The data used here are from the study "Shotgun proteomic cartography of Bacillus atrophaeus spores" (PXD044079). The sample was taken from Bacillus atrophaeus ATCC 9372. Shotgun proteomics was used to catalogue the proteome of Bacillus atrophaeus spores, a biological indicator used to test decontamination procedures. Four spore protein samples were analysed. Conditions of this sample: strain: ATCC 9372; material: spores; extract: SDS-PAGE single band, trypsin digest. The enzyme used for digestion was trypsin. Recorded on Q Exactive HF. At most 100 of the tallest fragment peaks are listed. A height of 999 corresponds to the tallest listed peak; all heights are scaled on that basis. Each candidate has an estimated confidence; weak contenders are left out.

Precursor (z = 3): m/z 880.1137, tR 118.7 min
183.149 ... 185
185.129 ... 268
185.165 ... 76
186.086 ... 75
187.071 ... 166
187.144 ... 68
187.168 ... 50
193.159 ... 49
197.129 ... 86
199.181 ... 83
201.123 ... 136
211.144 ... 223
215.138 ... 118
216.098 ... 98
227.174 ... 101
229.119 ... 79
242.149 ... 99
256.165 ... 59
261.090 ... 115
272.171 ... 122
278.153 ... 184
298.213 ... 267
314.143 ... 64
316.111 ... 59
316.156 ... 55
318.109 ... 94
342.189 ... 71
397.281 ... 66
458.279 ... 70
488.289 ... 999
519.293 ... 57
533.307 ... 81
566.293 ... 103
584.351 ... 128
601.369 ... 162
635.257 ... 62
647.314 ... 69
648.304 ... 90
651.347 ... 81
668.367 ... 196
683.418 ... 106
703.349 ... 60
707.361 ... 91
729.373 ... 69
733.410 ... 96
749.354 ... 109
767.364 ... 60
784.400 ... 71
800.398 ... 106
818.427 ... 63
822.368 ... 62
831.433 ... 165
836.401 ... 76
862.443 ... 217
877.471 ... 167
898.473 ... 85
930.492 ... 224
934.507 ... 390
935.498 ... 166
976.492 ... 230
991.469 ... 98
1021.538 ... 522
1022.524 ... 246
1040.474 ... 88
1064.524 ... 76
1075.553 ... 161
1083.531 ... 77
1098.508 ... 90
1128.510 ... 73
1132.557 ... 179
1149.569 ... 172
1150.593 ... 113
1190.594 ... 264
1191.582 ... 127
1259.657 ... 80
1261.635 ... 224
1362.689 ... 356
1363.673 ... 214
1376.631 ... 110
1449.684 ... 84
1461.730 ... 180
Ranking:
- ALAQGQVYVMEGELQSGFELPLMK 99%
Modifications: none | Chemical formula: C118H188N28O36S2 | Theoretical neutral mass: 2637.3182 Da | Precursor mass error: +0.4 ppm | Matched intensity: 39% | Bonds covered: 13 of 23 | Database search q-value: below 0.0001 | Source protein: Transcription-repair-coupling factor (mfd, A0ABN3ZH94) | Protein's organism: Bacillus atrophaeus
Annotation: 278.153 is y2, 488.289 is y4, 601.369 is y5, 877.471 is y7, 934.507 is y8, 1021.538 is y9, 185.129 is b2, 256.165 is b3, 668.367 is b7, 831.433 is b8, 930.492 is b9, 1190.594 is b11, 1376.631 is b13, 584.351 is y5-NH3, 1132.557 is y10-NH3, 566.293 is y10-H2O++, 651.347 is b7-NH3, 314.143 is QGQ internal, 316.111 is EGE internal, 318.109 is MEG internal